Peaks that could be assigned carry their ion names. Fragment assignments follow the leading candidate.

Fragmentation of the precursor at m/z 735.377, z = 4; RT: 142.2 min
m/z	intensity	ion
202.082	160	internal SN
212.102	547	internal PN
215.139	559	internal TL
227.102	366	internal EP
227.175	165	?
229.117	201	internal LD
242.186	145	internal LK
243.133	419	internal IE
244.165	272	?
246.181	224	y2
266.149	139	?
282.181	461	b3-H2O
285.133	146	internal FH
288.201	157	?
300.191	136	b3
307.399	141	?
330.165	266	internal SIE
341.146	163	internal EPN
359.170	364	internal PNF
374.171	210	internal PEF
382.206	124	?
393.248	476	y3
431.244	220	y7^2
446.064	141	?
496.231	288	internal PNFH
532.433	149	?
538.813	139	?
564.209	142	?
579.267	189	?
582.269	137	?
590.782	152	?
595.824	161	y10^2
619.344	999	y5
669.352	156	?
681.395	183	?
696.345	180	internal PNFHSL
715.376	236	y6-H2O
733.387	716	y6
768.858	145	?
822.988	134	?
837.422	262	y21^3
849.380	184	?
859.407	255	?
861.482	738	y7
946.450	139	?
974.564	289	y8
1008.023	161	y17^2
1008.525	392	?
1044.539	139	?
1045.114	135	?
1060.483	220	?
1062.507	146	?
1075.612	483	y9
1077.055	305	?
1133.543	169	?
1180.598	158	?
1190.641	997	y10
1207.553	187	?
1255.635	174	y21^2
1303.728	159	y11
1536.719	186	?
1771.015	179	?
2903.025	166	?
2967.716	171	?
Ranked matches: {"VSIEPNFHSLYSNFLDTLKNPEFVK": "99%"}
PTMs: none
Chemical formula: C137H204N32O40
Monoisotopic mass: 2937.4913 Da
Share of listed intensity explained: 65%
Backbone bonds with an ion: 12 of 24
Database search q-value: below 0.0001
Observed mass: 2937.479 Da
Order not fixed by the main ion series: V1-I3, P5-H8, S9-F14, P21-E22, V24-K25

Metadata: Sample from Dicentrarchus labrax. Sample conditions: material: liver; time: 85 days of feeding. Digestion enzyme: trypsin. Instrument | Q Exactive.